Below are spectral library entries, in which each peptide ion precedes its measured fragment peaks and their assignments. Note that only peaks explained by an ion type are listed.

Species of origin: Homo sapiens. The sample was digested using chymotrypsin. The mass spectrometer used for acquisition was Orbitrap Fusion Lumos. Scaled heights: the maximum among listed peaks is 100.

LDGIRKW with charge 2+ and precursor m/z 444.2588
159.092	26 "immonium W"
201.124	25 "a2"
229.119	20 "b2"
330.204	54 "y5^2"
387.718	38 "y6^2"
435.257	13 "p-H2O^2"
455.309	12 "internal-GIRK"
489.296	10 "y3"
659.400	93 "y5"
683.418	10 "b6"
774.428	100 "y6"
Assignment confidence: 90%
Lower-ranked matches: LDRKGLW [5%]